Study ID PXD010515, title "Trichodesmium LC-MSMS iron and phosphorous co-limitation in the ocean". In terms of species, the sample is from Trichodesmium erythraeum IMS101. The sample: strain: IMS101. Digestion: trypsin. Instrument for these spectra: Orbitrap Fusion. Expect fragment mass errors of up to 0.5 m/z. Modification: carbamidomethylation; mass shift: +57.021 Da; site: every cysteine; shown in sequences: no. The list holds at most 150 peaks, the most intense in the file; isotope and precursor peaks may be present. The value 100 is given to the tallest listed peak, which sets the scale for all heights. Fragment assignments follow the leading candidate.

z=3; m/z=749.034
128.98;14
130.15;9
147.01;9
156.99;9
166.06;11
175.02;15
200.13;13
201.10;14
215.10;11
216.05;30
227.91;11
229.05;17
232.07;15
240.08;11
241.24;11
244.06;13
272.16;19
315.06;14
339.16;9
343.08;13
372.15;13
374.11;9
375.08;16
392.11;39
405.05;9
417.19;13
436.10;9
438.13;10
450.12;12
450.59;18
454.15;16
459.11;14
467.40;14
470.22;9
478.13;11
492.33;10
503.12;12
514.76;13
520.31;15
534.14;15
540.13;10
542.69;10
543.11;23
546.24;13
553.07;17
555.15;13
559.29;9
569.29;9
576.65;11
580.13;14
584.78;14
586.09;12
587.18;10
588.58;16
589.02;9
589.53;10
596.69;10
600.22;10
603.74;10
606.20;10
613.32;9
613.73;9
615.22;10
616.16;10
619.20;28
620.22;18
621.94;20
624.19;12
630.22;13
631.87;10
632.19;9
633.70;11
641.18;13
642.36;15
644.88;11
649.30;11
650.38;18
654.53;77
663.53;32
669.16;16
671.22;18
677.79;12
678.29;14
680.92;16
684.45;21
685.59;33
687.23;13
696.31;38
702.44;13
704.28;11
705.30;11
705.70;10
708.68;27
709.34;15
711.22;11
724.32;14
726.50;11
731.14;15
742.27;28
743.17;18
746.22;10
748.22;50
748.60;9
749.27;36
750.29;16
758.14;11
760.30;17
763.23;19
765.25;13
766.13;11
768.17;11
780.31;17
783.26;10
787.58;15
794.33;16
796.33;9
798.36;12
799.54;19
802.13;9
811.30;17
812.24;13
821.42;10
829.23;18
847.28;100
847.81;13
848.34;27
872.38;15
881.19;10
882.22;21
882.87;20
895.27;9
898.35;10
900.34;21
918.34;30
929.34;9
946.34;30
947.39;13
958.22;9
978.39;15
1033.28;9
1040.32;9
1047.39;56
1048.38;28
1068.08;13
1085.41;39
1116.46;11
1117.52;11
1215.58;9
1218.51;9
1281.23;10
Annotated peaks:
| m/z | ion |
|---|---|
| 175.02 | y1 |
| 232.07 | y2 |
| 619.20 | y5 |
| 847.28 | y7 |
| 946.34 | y8 |
| 1047.39 | y9 |
| 600.22 | b5 |
| 671.22 | b6 |
| 742.27 | b7 |
| 900.34 | b9 |
| 514.76 | b10^2 |
| 1085.41 | b11 |
| 543.11 | b11^2 |
| 650.38 | b13^2 |
| 156.99 | y1-18 |
| 929.34 | y8-17 |
| 811.30 | b8-18 |
| 374.11 | b3-18 or y3-18 |
| 392.11 | y3 or b3 |
| 918.34 | b18-18^2 or y18-18^2 |
| 947.39 | y8 iso1 |
| 1048.38 | y9 iso1 |
Likeliest peptide: MM[+15.9949]LAHAASAQGITVVENICGR (toss-up, 60%) / M[+15.9949]MLAHAASAQGITVVENICGR (long shot, 35%)
Species: Trichodesmium erythraeum
Measured neutral mass: 2244.080 Da